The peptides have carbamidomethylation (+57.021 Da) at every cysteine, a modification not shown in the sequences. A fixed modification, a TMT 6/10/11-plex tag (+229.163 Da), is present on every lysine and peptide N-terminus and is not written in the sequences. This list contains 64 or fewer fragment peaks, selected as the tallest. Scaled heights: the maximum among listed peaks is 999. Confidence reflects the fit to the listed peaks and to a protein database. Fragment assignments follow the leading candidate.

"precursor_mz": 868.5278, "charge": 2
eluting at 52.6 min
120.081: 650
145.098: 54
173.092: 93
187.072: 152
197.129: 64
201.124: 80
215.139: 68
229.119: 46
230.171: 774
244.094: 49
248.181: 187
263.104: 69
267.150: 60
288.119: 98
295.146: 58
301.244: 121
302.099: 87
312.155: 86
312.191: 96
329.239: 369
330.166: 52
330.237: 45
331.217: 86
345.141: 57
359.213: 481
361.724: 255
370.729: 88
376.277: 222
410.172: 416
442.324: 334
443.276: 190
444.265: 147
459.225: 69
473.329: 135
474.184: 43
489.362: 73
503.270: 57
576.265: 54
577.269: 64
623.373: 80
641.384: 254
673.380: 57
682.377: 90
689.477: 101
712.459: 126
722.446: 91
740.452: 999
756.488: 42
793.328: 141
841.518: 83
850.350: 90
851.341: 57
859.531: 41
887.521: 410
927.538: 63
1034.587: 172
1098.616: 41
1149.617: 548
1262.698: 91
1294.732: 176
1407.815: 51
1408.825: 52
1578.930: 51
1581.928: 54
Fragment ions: 230.17 (whole tag); 301.24 (a1+); 329.24 (b1+); 376.28 (y1+); 442.32 (b2+); 489.36 (y2+); 689.48 (y4+); 859.53 (prec-H2O++); 1098.62 (y7+); 1294.73 (y9+); 1407.82 (y10+); 1408.83 (y10+ M+1)
Proposed sequence: VLPVYMN[+0.9840]SLLK
Confidence: 90%
Chemical formula: C76[13C]8H140N14[15N]2O20S
Monoisotopic mass: 1735.0360 Da
Bond coverage: 6 of 10
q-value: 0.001

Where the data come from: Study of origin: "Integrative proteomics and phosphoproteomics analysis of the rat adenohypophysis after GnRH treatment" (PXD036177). Taxonomy: Rattus norvegicus. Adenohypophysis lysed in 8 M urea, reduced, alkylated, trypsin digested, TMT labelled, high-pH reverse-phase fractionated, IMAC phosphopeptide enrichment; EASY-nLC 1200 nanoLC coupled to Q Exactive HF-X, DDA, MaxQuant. Sample details: material: adenohypophysis; multiplexed conditions: negative control and GnRH (gonadorelin) treated. Proteolysis was carried out with trypsin. Method used for fragmentation: HCD.